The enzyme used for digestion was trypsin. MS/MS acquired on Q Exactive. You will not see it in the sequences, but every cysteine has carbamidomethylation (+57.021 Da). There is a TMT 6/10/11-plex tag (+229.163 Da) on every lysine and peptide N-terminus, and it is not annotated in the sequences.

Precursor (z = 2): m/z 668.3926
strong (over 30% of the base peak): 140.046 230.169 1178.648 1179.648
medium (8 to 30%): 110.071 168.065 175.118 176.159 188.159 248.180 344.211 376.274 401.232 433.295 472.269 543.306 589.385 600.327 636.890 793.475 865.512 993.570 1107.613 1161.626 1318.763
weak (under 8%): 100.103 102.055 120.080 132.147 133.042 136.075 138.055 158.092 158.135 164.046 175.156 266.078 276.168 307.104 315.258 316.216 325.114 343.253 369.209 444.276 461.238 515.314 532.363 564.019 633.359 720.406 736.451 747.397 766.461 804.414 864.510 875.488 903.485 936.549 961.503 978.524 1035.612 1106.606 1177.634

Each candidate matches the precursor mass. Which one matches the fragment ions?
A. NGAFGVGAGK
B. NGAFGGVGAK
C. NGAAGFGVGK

Candidate C. Matched ions (b and y): 7 for A, 5 for B and 15 for C.

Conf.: 0.99
Assignments: immonium F (120.080); tag ion (230.169); a1 (316.216); b1 (344.211); y1 (376.274); b2 (401.232); y2 (433.295); a3 (444.276); b3 (472.269); a4 (515.314); y3 (532.363); b4 (543.306); y4 (589.385); b5 (600.327); y5 (736.451); b6 (747.397); y6 (793.475); b7 (804.414); y7 (864.510); a8 (875.488); b8 (903.485)